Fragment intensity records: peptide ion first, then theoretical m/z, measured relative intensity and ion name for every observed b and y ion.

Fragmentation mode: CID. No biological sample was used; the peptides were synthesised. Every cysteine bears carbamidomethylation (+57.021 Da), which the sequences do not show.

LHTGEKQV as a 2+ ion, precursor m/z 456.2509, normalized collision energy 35
1. 205.113:2 <b4++>
2. 246.145:8 <y2>
3. 251.150:75 <b2>
4. 252.145:9 <y4++>
5. 331.179:2 <y6++>
6. 333.682:6 <b6++>
7. 352.198:16 <b3>
8. 374.240:9 <y3>
9. 397.711:32 <b7++>
10. 399.709:33 <y7++>
11. 409.219:2 <b4>
12. 503.282:1 <y4>
13. 538.262:10 <b5>
14. 560.304:41 <y5>
15. 661.352:100 <y6>
16. 666.357:40 <b6>
17. 794.416:3 <b7>
18. 798.410:3 <y7>

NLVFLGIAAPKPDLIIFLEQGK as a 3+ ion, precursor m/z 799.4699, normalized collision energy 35
1. 228.134:1 <b2>
2. 327.203:9 <b3>
3. 332.193:3 <y3>
4. 361.198:1 <y6++>
5. 417.740:6 <y7++>
6. 461.235:12 <y4>
7. 474.271:7 <b4>
8. 474.282:7 <y8++>
9. 574.320:16 <y5>
10. 587.355:11 <b5>
11. 588.337:4 <y10++>
12. 611.371:10 <b12++>
13. 644.377:14 <b6>
14. 721.388:43 <y6>
15. 725.427:12 <b14++>
16. 749.437:55 <y13++>
17. 757.461:22 <b7>
18. 784.956:82 <y14++>
19. 820.475:37 <y15++>
20. 828.498:18 <b8>
21. 834.472:29 <y7>
22. 838.511:21 <b16++>
23. 877.017:7 <y16++>
24. 899.535:21 <b9>
25. 905.527:57 <y17++>
26. 912.045:18 <b17++>
27. 947.556:15 <y8>
28. 962.069:16 <y18++>
29. 968.587:19 <b18++>
30. 996.588:6 <b10>
31. 1033.108:12 <b19++>
32. 1035.604:100 <y19++>
33. 1060.640:9 <y9>
34. 1097.138:18 <b20++>
35. 1124.683:15 <b11>
36. 1125.648:15 <b21++>
37. 1141.680:4 <y21++>
38. 1175.667:3 <y10>
39. 1221.735:1 <b12>
40. 1272.720:5 <y11>
41. 1336.762:3 <b13>
42. 1400.815:1 <y12>
43. 1449.846:3 <b14>
44. 1497.868:1 <y13>
45. 1562.930:5 <b15>
46. 1676.015:1 <b16>

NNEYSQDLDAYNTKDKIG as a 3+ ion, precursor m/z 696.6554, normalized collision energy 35
1. 229.093:5 <b2>
2. 317.218:1 <y3>
3. 331.198:1 <y6++>
4. 358.136:8 <b3>
5. 388.219:2 <y7++>
6. 432.245:1 <y4>
7. 469.751:2 <y8++>
8. 505.269:5 <y9++>
9. 521.199:3 <b4>
10. 560.340:1 <y5>
11. 562.783:7 <y10++>
12. 608.231:2 <b5>
13. 619.325:6 <y11++>
14. 661.388:3 <y6>
15. 676.838:6 <y12++>
16. 736.290:1 <b6>
17. 740.868:7 <y13++>
18. 775.431:4 <y7>
19. 784.384:64 <y14++>
20. 828.860:3 <b14++>
21. 851.317:1 <b7>
22. 865.915:100 <y15++>
23. 886.374:1 <b15++>
24. 930.437:62 <y16++>
25. 938.494:1 <y8>
26. 950.421:2 <b16++>
27. 964.401:1 <b8>
28. 987.458:2 <y17++>
29. 1009.531:2 <y9>
30. 1079.428:1 <b9>
31. 1124.558:1 <y10>
32. 1150.465:1 <b10>
33. 1237.642:1 <y11>
34. 1313.528:1 <b11>
35. 1352.669:1 <y12>
36. 1427.571:1 <b12>
37. 1528.619:1 <b13>

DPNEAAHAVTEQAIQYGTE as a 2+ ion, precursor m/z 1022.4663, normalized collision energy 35
1. 306.130:1 <y3>
2. 327.130:1 <b3>
3. 453.209:2 <b9++>
4. 456.173:1 <b4>
5. 469.193:19 <y4>
6. 527.210:2 <b5>
7. 568.254:1 <b11++>
8. 597.251:32 <y5>
9. 598.247:10 <b6>
10. 632.284:1 <b12++>
11. 667.802:7 <b13++>
12. 710.336:13 <y6>
13. 723.847:1 <y13++>
14. 724.344:8 <b14++>
15. 735.306:7 <b7>
16. 759.365:2 <y14++>
17. 781.373:9 <y7>
18. 788.374:23 <b15++>
19. 806.343:8 <b8>
20. 859.405:2 <y16++>
21. 869.905:62 <b16++>
22. 898.416:25 <b17++>
23. 905.411:65 <b9>
24. 909.431:26 <y8>
25. 948.940:50 <b18++>
26. 964.953:21 <y18++>
27. 1006.459:12 <b10>
28. 1038.474:5 <y9>
29. 1135.501:40 <b11>
30. 1139.521:27 <y10>
31. 1238.590:2 <y11>
32. 1263.560:33 <b12>
33. 1309.627:2 <y12>
34. 1334.597:31 <b13>
35. 1446.686:4 <y13>
36. 1447.681:100 <b14>
37. 1517.723:2 <y14>
38. 1575.740:48 <b15>
39. 1588.760:2 <y15>
40. 1717.803:1 <y16>
41. 1738.803:4 <b16>
42. 1795.825:1 <b17>
43. 1831.846:1 <y17>